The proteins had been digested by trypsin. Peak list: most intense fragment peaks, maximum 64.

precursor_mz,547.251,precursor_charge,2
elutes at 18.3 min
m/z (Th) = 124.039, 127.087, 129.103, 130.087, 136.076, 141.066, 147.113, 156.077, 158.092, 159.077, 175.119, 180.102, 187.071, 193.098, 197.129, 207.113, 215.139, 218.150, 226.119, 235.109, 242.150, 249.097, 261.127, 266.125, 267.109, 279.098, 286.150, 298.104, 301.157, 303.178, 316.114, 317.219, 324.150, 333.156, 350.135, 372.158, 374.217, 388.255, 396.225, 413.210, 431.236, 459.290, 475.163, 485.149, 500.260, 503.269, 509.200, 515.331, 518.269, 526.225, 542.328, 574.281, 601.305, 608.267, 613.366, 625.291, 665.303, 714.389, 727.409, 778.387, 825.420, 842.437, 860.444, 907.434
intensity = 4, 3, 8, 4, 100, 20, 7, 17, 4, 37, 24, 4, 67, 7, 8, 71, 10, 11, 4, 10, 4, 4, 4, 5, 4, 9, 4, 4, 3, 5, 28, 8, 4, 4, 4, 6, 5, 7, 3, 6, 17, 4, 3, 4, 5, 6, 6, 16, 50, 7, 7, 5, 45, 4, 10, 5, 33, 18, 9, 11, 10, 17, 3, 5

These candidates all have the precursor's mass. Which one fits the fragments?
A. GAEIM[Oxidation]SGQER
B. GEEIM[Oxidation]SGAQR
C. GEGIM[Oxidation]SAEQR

B.

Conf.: secure, 99%
Assigned peaks: y1 = 175.119, y2 = 303.178, y3 = 374.217, y4 = 431.236, y5 = 518.269, y6 = 665.303, y6 2+ = 333.156, y7 = 778.387, y8 = 907.434, b2 = 187.071, b3 = 316.114, y1-NH3 = 158.092, y2-NH3 = 286.150, y5-H2O = 500.260, y6-CH4SO = 601.305, y6-CH4SO 2+ = 301.157, y6-H2O 2+ = 324.150, y7-CH4SO = 714.389, b3-H2O = 298.104, a2 = 159.077